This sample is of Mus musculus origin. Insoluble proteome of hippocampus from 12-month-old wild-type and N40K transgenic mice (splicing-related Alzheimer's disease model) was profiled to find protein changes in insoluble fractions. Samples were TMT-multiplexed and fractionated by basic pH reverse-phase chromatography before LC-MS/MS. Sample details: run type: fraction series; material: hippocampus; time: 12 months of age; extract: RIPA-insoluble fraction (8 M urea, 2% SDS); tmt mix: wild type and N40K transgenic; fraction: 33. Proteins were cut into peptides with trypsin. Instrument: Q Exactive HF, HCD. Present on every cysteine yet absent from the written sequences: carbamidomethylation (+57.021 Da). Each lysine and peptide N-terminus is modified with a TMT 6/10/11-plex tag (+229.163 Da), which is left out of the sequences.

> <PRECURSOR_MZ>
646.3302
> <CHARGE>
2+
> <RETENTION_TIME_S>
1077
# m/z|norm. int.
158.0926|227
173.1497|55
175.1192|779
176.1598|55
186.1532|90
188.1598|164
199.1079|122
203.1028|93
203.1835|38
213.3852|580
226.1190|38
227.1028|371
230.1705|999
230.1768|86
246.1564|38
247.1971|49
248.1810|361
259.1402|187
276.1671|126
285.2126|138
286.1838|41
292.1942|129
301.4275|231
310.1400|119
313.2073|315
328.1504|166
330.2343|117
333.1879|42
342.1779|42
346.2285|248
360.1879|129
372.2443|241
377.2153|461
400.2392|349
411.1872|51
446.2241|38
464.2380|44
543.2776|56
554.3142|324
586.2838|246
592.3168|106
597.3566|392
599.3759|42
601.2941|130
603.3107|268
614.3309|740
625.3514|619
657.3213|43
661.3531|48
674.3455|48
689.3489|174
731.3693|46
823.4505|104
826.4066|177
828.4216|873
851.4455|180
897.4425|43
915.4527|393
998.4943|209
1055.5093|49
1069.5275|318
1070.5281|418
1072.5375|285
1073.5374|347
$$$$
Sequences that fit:
#1 M(ox)SPGAPETTR	very high, 99%
Molecular formula: C50[13C]4H91N14[15N]O19S
Calculated mass: 1290.6441 Da
Share of listed intensity explained: 55%
Bond coverage: 7 of 9
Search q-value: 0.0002
Protein: Frmpd3 (Frmpd3, A0A3G0YW97)
Species: Mus musculus
Neutral mass: 1290.646 Da
Fragment annotation:
y1-NH3: 158.0926
y1: 175.1192
internal PGA: 226.1190
intact tag: 230.1705
y2-NH3: 259.1402
y2: 276.1671
internal PET-H2O: 310.1400
internal PET: 328.1504
y3-NH3: 360.1879
y3: 377.2153
b2-CH4SO: 400.2392
b2-H2O: 446.2241
b2: 464.2380
b3-H2O: 543.2776
b4-CH4SO: 554.3142
y5-NH3: 586.2838
y5: 603.3107
prec-CH4SO(2+): 614.3309
b5-CH4SO: 625.3514
y6-NH3: 657.3213
a5: 661.3531
y6: 674.3455
b5: 689.3489
y7: 731.3693
y8: 828.4216
b7-CH4SO: 851.4455
b7-H2O: 897.4425
b7: 915.4527